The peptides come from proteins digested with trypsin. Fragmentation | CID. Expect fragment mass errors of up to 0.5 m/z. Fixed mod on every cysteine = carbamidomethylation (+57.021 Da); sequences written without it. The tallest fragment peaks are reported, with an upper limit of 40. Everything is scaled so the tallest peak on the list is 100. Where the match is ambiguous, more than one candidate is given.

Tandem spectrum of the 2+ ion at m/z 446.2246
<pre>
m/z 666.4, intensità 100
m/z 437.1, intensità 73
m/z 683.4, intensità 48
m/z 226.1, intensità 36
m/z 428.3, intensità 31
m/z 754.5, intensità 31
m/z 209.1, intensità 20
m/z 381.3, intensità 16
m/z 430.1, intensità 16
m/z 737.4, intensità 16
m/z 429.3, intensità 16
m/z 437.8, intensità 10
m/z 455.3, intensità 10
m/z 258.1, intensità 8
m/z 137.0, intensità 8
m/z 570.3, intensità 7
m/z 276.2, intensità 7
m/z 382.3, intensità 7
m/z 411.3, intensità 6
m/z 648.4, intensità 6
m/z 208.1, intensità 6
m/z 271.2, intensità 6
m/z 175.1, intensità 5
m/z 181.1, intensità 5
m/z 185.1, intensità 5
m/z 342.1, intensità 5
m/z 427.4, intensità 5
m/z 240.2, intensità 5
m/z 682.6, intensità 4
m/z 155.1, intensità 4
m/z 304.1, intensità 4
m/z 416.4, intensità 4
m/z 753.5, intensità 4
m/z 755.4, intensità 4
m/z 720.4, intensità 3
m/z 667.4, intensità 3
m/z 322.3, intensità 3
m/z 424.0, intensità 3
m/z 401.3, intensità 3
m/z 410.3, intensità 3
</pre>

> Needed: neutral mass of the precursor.
890.435 Da, calculated as (m/z − 1.00728) × 2.

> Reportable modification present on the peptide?
Yes. Modification list: a heavy SILAC label on K8.

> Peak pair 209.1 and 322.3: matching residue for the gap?
Gap 113.2: leucine or isoleucine (L/I), residue mass 113.1.

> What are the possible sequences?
{"HALDNDAK[Label:13C(6)15N(2)]": "almost certain"}

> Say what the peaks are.
- 666.4: b6
- 683.4: y6
- 226.1: y2
- 754.5: y7
- 209.1: b2
- 737.4: b7
- 455.3: y4
- 137.0: y1-H2O
- 570.3: y5
- 648.4: b6-H2O
- 208.1: y2-H2O
- 181.1: a2
- 155.1: y1
- 304.1: b3-H2O
- 755.4: y7 isotope
- 720.4: b7-NH3
- 667.4: b6 isotope
- 322.3: b3

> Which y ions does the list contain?
y1, y2, y4, y5, y6 and y7.

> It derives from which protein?
Uncharacterized protein (NWMN_0711, A0A0H3KF44), residues 113 to 120.